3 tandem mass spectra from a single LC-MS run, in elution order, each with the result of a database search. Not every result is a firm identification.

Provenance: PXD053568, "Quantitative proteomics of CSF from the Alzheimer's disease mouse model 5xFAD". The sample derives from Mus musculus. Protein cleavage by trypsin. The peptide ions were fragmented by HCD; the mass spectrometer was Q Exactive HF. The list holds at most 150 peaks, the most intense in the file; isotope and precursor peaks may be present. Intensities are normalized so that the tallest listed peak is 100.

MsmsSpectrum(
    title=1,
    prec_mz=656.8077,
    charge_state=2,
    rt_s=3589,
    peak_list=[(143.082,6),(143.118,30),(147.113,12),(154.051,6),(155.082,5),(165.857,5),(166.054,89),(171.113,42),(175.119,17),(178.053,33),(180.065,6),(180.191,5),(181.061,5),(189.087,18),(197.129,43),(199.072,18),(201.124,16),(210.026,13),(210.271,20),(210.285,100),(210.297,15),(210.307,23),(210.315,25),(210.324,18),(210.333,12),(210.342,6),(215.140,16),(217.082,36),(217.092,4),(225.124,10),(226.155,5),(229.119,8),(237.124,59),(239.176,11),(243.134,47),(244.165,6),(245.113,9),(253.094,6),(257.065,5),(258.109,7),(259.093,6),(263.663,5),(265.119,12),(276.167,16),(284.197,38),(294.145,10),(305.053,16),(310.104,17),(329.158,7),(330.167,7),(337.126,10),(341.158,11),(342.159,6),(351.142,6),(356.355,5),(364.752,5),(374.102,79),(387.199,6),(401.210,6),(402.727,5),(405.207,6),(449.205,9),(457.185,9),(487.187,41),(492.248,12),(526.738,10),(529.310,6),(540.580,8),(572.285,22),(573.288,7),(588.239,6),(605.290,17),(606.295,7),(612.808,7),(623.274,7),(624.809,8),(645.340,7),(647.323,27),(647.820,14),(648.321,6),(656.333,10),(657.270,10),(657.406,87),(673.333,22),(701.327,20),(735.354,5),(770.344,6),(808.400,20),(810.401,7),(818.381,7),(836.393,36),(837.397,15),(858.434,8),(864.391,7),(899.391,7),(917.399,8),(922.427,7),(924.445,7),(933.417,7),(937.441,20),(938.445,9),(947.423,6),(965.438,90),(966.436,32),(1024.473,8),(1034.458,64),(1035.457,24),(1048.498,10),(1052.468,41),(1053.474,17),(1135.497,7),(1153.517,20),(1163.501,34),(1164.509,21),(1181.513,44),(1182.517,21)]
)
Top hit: TYLH[Carbamidomethyl]TYESEI [medium]
Observed mass: 1311.601 Da
Assigned peaks: a2 at 237.12 | y2-H2O at 243.13 | b2 at 265.12 | y3-H2O at 330.17 | b8++ at 526.74 | b4 at 572.29 | b4 isotope at 573.29 | internal H[Carbamidomethyl]TYE at 588.24 | a5 at 645.34 | b5 at 673.33 | a6 at 808.40 | b6-H2O at 818.38 | b6 at 836.39 | b6 isotope at 837.40 | y7-H2O at 917.40 | a7 at 937.44 | a7 isotope at 938.45 | b7-H2O at 947.42 | b7 at 965.44 | b7 isotope at 966.44 | a8 at 1024.47 | b8-H2O at 1034.46 | b8-H2O isotope at 1035.46 | y8 at 1048.50 | b8 at 1052.47 | b8 isotope at 1053.47 | a9 at 1153.52 | b9-H2O at 1163.50 | b9-H2O isotope at 1164.51 | b9 at 1181.51 | b9 isotope at 1182.52

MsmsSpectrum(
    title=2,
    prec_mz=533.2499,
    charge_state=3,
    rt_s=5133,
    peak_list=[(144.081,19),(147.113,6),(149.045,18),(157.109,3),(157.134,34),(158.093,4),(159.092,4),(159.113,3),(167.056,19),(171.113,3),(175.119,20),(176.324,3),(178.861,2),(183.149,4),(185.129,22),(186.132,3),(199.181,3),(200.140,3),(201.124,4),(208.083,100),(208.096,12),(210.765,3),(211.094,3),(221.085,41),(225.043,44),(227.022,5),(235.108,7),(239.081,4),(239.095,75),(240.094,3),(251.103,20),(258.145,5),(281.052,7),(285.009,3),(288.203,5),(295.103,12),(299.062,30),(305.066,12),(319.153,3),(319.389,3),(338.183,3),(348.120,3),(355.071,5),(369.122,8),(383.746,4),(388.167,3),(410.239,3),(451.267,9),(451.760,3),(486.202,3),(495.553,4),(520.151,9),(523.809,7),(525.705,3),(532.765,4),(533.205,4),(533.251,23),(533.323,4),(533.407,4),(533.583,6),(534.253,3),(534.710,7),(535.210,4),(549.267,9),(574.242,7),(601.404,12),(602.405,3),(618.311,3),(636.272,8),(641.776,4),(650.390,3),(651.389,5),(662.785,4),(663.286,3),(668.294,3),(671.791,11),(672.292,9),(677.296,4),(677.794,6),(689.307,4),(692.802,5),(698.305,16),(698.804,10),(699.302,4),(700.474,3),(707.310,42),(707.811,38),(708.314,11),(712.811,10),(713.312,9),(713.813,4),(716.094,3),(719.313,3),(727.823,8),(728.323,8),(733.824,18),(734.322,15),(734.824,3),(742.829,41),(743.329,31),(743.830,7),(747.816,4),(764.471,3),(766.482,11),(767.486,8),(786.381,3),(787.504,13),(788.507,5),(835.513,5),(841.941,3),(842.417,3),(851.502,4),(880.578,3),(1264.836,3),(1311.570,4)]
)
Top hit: LAAAVSNFGYDLYR and a calcium ion in place of two protons (+37.947 Da), position not fixed by the fragments [fairly high]
Observed mass: 1596.728 Da
Assigned peaks: y1-H2O at 157.11 | a2 at 157.13 | y1-NH3 at 158.09 | y1 at 175.12 | b2 at 185.13 | b2 isotope at 186.13 | internal AVS at 258.15 | y2 at 338.18 | y3 at 451.27 | y7++ at 486.20 | y13+++ at 495.55 | precursor+++ at 533.25 | precursor+++ isotope at 533.58 | y10++ at 636.27 | y11-H2O++ at 662.79 | y11-H2O++ isotope at 663.29 | y11++ at 671.79 | y11++ isotope at 672.29 | y12-H2O++ at 698.31 | y12-H2O++ isotope at 698.80 | y12-H2O++ 2nd isotope at 699.30 | y12++ at 707.31 | y12++ isotope at 707.81 | y12++ 2nd isotope at 708.31 | y13-H2O++ at 733.82 | y13-H2O++ isotope at 734.32 | y13-H2O++ 2nd isotope at 734.82 | y13++ at 742.83 | y13++ isotope at 743.33 | y13++ 2nd isotope at 743.83

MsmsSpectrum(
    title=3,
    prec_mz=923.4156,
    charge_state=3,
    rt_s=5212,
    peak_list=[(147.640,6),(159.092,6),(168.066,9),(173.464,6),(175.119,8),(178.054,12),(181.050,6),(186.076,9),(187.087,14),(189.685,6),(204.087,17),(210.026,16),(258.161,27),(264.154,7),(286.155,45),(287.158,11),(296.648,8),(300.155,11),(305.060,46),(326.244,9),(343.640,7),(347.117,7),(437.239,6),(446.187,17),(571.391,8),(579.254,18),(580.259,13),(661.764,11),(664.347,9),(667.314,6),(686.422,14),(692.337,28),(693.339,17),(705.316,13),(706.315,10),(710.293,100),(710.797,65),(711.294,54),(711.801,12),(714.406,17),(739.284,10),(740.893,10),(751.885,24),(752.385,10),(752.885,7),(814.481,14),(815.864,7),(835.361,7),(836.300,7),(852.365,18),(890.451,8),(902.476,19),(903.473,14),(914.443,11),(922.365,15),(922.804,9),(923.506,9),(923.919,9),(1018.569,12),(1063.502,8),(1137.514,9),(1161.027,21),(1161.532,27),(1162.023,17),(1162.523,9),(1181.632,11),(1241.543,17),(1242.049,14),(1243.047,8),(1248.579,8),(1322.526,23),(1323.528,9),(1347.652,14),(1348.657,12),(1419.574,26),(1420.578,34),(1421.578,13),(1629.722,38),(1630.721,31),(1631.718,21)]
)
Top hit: VWC[Carbamidomethyl]PESGAHIPLPPSSEGC[Carbamidomethyl]PWSC[Carbamidomethyl]R picked at isotope +2 [fairly high]
Observed mass: 2767.225 Da (M+2 peak) | Residues the ladder does not order: V1-W2, P4-I10, P11-L12, P14-C19, P20-C23
Assigned peaks: imm(W) at 159.09 | y1 at 175.12 | a2 at 258.16 | b2 at 286.16 | b2 isotope at 287.16 | internal WC[Carbamidomethyl] at 347.12 | b3 at 446.19 | internal PESGAH at 579.25 | internal PESGAH isotope at 580.26 | y11++ at 661.76 | y5 at 705.32 | y5 isotope at 706.32 | y12++ at 710.29 | y12++ isotope at 710.80 | y12++ 2nd isotope at 711.29 | y12++ 3rd isotope at 711.80 | b10 at 1137.51 | y21++ at 1161.03 | y21++ isotope at 1161.53 | y11 at 1322.53 | y11 isotope at 1323.53 | b12 at 1347.65 | b12 isotope at 1348.66 | y12 at 1419.57 | y12 isotope at 1420.58 | y12 2nd isotope at 1421.58 | y14 at 1629.72 | y14 isotope at 1630.72 | y14 2nd isotope at 1631.72